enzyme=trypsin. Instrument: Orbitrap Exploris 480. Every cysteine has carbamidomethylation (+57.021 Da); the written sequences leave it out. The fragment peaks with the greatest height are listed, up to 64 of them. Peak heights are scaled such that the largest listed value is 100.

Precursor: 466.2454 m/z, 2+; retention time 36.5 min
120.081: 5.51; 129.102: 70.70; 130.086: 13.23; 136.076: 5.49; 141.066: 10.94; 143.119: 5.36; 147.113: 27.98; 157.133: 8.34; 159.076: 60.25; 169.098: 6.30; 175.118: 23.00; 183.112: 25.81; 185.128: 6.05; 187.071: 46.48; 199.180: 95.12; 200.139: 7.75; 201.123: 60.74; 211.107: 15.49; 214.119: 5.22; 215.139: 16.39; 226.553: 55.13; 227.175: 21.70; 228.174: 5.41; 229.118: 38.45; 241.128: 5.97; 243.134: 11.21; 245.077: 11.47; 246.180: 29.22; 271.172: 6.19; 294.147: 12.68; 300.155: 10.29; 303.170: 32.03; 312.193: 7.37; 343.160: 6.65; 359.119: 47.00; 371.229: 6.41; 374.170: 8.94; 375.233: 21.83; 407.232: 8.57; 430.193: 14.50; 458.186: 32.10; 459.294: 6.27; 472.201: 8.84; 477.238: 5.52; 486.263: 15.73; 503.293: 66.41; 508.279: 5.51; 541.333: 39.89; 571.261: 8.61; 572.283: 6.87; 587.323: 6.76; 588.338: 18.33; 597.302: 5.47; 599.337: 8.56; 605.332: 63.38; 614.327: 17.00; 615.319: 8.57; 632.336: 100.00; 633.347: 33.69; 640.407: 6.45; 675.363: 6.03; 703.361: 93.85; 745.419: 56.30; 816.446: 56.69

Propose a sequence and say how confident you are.
DALEQSLR 99%

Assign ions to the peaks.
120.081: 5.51 [unassigned]; 129.102: 70.70 [unassigned]; 130.086: 13.23 [unassigned]; 136.076: 5.49 [unassigned]; 141.066: 10.94 [unassigned]; 143.119: 5.36 [unassigned]; 147.113: 27.98 [unassigned]; 157.133: 8.34 [unassigned]; 159.076: 60.25 [a2]; 169.098: 6.30 [unassigned]; 175.118: 23.00 [y1]; 183.112: 25.81 [unassigned]; 185.128: 6.05 [unassigned]; 187.071: 46.48 [b2]; 199.180: 95.12 [unassigned]; 200.139: 7.75 [unassigned]; 201.123: 60.74 [unassigned]; 211.107: 15.49 [unassigned]; 214.119: 5.22 [unassigned]; 215.139: 16.39 [unassigned]; 226.553: 55.13 [unassigned]; 227.175: 21.70 [unassigned]; 228.174: 5.41 [unassigned]; 229.118: 38.45 [unassigned]; 241.128: 5.97 [unassigned]; 243.134: 11.21 [unassigned]; 245.077: 11.47 [unassigned]; 246.180: 29.22 [unassigned]; 271.172: 6.19 [unassigned]; 294.147: 12.68 [unassigned]; 300.155: 10.29 [b3]; 303.170: 32.03 [unassigned]; 312.193: 7.37 [unassigned]; 343.160: 6.65 [unassigned]; 359.119: 47.00 [unassigned]; 371.229: 6.41 [unassigned]; 374.170: 8.94 [unassigned]; 375.233: 21.83 [y3]; 407.232: 8.57 [unassigned]; 430.193: 14.50 [unassigned]; 458.186: 32.10 [unassigned]; 459.294: 6.27 [unassigned]; 472.201: 8.84 [unassigned]; 477.238: 5.52 [unassigned]; 486.263: 15.73 [y4-NH3]; 503.293: 66.41 [y4]; 508.279: 5.51 [unassigned]; 541.333: 39.89 [unassigned]; 571.261: 8.61 [unassigned]; 572.283: 6.87 [unassigned]; 587.323: 6.76 [unassigned]; 588.338: 18.33 [unassigned]; 597.302: 5.47 [unassigned]; 599.337: 8.56 [unassigned]; 605.332: 63.38 [unassigned]; 614.327: 17.00 [y5-H2O]; 615.319: 8.57 [unassigned]; 632.336: 100.00 [y5]; 633.347: 33.69 [unassigned]; 640.407: 6.45 [unassigned]; 675.363: 6.03 [unassigned]; 703.361: 93.85 [unassigned]; 745.419: 56.30 [y6]; 816.446: 56.69 [unassigned]

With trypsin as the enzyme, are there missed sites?
None present.

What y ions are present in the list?
y1, y3, y4, y5 and y6.